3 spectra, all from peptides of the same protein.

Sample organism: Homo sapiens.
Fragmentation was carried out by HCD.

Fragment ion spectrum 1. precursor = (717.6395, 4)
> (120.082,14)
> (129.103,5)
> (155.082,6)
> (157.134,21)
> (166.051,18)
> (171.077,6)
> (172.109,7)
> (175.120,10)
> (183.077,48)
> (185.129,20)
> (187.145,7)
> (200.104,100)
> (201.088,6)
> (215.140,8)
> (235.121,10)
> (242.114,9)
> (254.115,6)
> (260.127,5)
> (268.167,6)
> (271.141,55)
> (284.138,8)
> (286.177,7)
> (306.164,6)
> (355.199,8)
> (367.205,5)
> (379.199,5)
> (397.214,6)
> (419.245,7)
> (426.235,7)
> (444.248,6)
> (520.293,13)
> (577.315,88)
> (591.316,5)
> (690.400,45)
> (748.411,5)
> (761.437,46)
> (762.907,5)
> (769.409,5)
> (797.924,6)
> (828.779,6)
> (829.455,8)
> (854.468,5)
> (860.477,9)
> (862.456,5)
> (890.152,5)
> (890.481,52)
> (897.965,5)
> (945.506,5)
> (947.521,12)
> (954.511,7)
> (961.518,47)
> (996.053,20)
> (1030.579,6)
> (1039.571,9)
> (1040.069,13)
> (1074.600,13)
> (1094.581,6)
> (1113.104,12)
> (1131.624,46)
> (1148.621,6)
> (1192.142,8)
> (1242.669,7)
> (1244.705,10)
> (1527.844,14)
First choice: AQALTSAFSPHTKPWIGLAEALGTLMR (99%)
Peak assignments:
imm F: 120.082
internal AL-CO: 157.134
a2: 172.109
y1: 175.120
b2-NH3: 183.077
internal AL: 185.129
internal LT-CO: 187.145
b2: 200.104
internal AE: 201.088
internal LT: 215.140
internal PH: 235.121
internal TSA-H2O: 242.114
b3-NH3: 254.115
internal TSA: 260.127
internal ALT-H2O: 268.167
b3: 271.141
internal PW: 284.138
internal ALT: 286.177
y2: 306.164
y3: 419.245
y4: 520.293
y5: 577.315
y6: 690.400
y7: 761.437
y23^3+: 828.779
y25^3+: 890.152
y8: 890.481
b18-NH3^2+: 945.506
y17^2+: 947.521
y9: 961.518
y18^2+: 996.053
y19^2+: 1039.571
y19^2+ iso1: 1040.069
y10: 1074.600
y20^2+: 1113.104
y11: 1131.624
y21^2+: 1148.621
y22^2+: 1192.142
y23^2+: 1242.669
y12: 1244.705
y14: 1527.844

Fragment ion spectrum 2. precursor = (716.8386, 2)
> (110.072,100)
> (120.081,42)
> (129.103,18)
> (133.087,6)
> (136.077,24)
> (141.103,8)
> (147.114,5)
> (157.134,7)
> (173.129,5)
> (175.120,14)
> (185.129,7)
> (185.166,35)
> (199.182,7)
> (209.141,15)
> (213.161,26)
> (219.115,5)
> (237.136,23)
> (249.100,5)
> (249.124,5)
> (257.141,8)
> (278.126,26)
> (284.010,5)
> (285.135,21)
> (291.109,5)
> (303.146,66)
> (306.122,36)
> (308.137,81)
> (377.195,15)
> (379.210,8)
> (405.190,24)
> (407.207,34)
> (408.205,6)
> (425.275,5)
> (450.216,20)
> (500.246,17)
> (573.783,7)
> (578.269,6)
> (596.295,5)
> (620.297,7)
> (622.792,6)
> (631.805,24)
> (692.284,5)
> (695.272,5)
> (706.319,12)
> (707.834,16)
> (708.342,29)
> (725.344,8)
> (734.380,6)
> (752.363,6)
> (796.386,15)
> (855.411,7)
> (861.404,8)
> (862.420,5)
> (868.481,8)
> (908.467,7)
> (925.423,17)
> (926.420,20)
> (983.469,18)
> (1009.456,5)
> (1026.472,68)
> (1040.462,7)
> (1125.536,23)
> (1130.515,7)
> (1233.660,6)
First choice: (+42.01)-QHVTEAFQFHF (99%)
Peak assignments:
imm H: 110.072
imm F: 120.081
internal HV-CO: 209.141
internal AF: 219.115
internal HV: 237.136
y2-H2O: 285.135
b2-NH3: 291.109
y2: 303.146
b2: 308.137
a3: 379.210
b3: 407.207
y3: 450.216
y4: 578.269
y10-H2O^2+: 622.792
y10^2+: 631.805
precursor-H2O^2+: 707.834
b6: 708.342
y5: 725.344
y6: 796.386
b7: 855.411
y7: 925.423
y7 iso1: 926.420
b8: 983.469
y8-NH3: 1009.456
y8: 1026.472
y9: 1125.536
b9: 1130.515

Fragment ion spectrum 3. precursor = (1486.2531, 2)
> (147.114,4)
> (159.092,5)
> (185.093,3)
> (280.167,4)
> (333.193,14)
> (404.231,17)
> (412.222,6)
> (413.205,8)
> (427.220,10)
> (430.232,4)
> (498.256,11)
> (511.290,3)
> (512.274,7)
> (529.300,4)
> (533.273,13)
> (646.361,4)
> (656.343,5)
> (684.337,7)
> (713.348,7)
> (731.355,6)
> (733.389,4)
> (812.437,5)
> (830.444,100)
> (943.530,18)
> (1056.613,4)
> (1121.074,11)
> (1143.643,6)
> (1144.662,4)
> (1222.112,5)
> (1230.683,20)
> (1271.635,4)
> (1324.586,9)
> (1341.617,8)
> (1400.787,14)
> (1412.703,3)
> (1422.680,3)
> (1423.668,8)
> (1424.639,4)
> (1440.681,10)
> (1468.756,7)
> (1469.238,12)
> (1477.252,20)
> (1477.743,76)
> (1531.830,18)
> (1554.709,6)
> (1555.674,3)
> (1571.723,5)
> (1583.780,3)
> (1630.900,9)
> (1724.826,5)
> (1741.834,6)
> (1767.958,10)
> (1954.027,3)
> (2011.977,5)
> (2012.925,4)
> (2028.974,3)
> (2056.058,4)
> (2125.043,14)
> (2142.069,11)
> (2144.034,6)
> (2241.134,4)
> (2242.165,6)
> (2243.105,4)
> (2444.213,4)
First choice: QTSLVSDGETWHVMGISSLLPSLEAWK (99%)
Peak assignments:
y1: 147.114
imm W: 159.092
internal PS: 185.093
y2: 333.193
y3: 404.231
b4-H2O: 412.222
b4-NH3: 413.205
internal PSLE: 427.220
b4: 430.232
internal PSLEA: 498.256
b5-H2O: 511.290
b5-NH3: 512.274
b5: 529.300
y4: 533.273
y5: 646.361
internal PSLEAW: 684.337
b7-H2O: 713.348
b7: 731.355
y6: 733.389
y7-H2O: 812.437
y7: 830.444
y8: 943.530
y9: 1056.613
y20^2+: 1121.074
y10: 1143.643
y22^2+: 1222.112
y11: 1230.683
y23^2+: 1271.635
b12-NH3: 1324.586
b12: 1341.617
y13: 1400.787
b13-H2O: 1422.680
b13-NH3: 1423.668
b13: 1440.681
precursor-H2O^2+: 1477.252
precursor-NH3^2+: 1477.743
y14: 1531.830
b14-NH3: 1554.709
b14: 1571.723
y15: 1630.900
b16-NH3: 1724.826
b16: 1741.834
y16: 1767.958
y17: 1954.027
b19-NH3: 2011.977
b19: 2028.974
b20-NH3: 2125.043
b20: 2142.069
y20: 2241.134

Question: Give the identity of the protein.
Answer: D-3-phosphoglycerate dehydrogenase (PHGDH, O43175).

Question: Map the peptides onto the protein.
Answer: AQALTSAFSPHTKPWIGLAEALGTLMR (318-344), QTSLVSDGETWHVMGISSLLPSLEAWK (496-522), QHVTEAFQFHF (523-533).

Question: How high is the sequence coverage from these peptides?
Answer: Sequence coverage is 12% (65 of 533 residues).